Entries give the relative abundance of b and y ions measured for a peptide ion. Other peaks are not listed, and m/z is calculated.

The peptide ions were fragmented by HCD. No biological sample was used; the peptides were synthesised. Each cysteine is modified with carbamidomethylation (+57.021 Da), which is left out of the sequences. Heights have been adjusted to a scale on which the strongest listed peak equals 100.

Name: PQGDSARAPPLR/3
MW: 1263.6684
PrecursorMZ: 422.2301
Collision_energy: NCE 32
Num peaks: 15
175.119 24 y1
226.119 6 b2
241.658 1 y4²⁺
355.227 1 y6²⁺
385.256 4 y3
390.746 2 y7²⁺
392.191 3 b8²⁺
398.167 1 b4
434.262 42 y8²⁺
440.717 3 b9²⁺
482.309 18 y4
491.775 4 y9²⁺
520.286 64 y10²⁺
553.346 10 y5
584.315 100 y11²⁺

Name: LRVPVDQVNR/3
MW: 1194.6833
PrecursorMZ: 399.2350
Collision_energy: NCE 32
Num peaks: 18
175.119 20 y1
185.134 6 b3²⁺
233.660 11 b4²⁺
258.648 1 y4²⁺
270.192 28 b2
289.162 26 y2
340.708 1 b6²⁺
369.261 100 b3
388.230 36 y3
466.314 3 b4
511.293 5 b9²⁺
516.289 26 y4
541.807 1 y9²⁺
565.382 18 b5
631.316 35 y5
680.409 19 b6
730.384 2 y6
808.468 5 b7

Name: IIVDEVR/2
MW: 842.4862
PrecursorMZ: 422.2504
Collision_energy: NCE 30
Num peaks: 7
175.119 8 y1
227.175 15 b2
274.187 17 y2
403.230 16 y3
518.257 18 y4
617.325 100 y5
730.409 20 y6

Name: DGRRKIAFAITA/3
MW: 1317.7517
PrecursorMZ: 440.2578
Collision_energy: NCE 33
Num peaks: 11
191.103 36 y2
307.180 1 b5²⁺
329.157 1 b3
363.722 1 b6²⁺
399.241 1 b7²⁺
472.775 11 b8²⁺
508.293 100 b9²⁺
564.835 66 b10²⁺
602.370 1 y11²⁺
615.359 10 b11²⁺
1015.580 2 b9

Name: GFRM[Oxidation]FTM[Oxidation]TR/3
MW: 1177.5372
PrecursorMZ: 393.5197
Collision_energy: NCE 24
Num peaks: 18
175.119 13 y1
181.103 4 b3²⁺
205.097 6 b2
212.105 2 y3²⁺
254.620 11 b4²⁺
262.628 10 y4²⁺
276.167 42 y2
328.155 2 b5²⁺
361.198 19 b3
378.679 14 b6²⁺
423.202 100 y3
487.731 67 y7²⁺
508.234 22 b4
524.250 56 y4
561.265 7 y8²⁺
655.302 19 b5
671.318 11 y5
756.350 2 b6

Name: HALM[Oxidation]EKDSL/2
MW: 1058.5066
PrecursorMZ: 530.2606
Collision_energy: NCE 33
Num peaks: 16
110.071 100 immonium H
132.102 11 y1
209.103 94 b2
219.134 21 y2
322.187 18 b3
421.197 44 b7²⁺
462.256 13 y4
464.713 25 b8²⁺
469.223 11 b4
591.298 10 y5
598.265 24 b5
726.360 9 b6
738.334 9 y6
841.387 7 b7
851.418 27 y7
922.455 15 y8